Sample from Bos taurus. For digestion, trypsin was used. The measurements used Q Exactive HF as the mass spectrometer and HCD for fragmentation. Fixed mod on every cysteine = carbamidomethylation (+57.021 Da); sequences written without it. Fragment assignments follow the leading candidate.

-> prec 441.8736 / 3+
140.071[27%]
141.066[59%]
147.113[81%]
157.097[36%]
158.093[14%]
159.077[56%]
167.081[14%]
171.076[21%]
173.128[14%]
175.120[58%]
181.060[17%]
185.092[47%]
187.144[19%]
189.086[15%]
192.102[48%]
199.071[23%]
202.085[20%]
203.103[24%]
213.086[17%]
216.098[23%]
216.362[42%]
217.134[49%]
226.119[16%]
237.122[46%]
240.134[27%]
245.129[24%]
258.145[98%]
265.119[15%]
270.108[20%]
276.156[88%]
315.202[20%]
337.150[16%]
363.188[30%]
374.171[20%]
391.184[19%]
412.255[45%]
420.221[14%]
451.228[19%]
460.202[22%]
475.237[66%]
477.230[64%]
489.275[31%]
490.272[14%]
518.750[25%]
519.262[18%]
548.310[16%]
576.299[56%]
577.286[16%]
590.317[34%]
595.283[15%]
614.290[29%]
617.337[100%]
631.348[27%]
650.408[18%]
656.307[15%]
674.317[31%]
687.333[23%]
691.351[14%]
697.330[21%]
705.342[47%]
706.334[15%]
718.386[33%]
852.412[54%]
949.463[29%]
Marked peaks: [(258.15, "y2-H2O"), (276.16, "y2"), (147.11, "y1"), (475.24, "y8++"), (141.07, "b2-H2O"), (159.08, "b2"), (576.30, "y5"), (852.41, "y7"), (705.34, "y6"), (674.32, "internal PFEGKD"), (949.46, "y8"), (518.75, "y9++"), (687.33, "y6-H2O"), (270.11, "b3-H2O"), (374.17, "internal PFE"), (391.18, "y3")]
Ranked matches: {"GTESPFEGKDEK": "very high"}
PTMs: none; Calculated mass: 1322.5990 Da; Error: -0.0 ppm; Share of listed intensity explained: 37%; Backbone bonds with an ion: 9 of 11; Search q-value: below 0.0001; From protein: Microtubule associated protein 1B (MAP1B, A0A3Q1MTY6); Location: 1418-1429; Order not fixed by the main ion series: G1-T2, G8-K9